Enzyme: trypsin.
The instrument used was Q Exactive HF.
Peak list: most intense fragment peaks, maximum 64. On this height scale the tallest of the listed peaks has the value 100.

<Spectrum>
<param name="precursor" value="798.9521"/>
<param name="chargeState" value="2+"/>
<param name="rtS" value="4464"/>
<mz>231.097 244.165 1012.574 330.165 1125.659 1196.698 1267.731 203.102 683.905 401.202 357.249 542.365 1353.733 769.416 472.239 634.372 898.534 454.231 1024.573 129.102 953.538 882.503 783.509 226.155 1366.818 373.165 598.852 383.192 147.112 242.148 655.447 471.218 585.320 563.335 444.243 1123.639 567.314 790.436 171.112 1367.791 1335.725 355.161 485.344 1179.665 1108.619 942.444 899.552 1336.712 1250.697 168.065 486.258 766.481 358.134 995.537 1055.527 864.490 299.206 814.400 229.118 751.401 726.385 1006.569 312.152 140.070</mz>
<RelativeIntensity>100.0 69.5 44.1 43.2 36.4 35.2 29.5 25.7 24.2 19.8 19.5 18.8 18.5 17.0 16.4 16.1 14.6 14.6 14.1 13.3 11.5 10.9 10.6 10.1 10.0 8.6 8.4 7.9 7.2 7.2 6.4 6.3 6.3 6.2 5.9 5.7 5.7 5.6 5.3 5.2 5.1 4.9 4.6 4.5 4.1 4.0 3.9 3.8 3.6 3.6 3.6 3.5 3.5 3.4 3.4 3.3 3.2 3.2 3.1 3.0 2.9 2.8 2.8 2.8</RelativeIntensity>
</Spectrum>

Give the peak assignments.
147.11 (y1 +K); 244.17 (y2 +P); 357.25 (y3 +L); 485.34 (y4 +K); 542.37 (y5 +G); 655.45 (y6 +I); 783.51 (y7 +Q); 898.53 (y8 +D); 1012.57 (y9 +N); 1125.66 (y10 +L); 563.34 (y10²⁺); 1196.70 (y11 +A); 598.85 (y11²⁺); 1267.73 (y12 +A); 634.37 (y12²⁺); 683.91 (y13²⁺ +V); 231.10 (b2 +TE); 330.17 (b3 +V); 401.20 (b4 +A); 472.24 (b5 +A); 585.32 (b6 +L); 814.40 (b8 +ND); 942.44 (b9 +Q); 1055.53 (b10 +I); 1353.73 (b13 +GKL); 129.10 (y1-H2O); 226.16 (y2-H2O); 766.48 (y7-NH3); 1179.67 (y11-NH3); 1250.70 (y12-NH3); 312.15 (b3-H2O); 383.19 (b4-H2O); 454.23 (b5-H2O); 567.31 (b6-H2O); 1335.73 (b13-H2O); 1336.71 (b13-NH3); 203.10 (a2); 444.24 (a5); 790.44 (parent-NH3²⁺); 171.11 (int VA); 229.12 (int EV); 242.15 (int QI); 299.21 (int IGK); 358.13 (int NDQ); 471.22 (int LNDQ)

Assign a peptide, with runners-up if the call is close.
  TEVAALNDQIGKLPK (prob. 99%)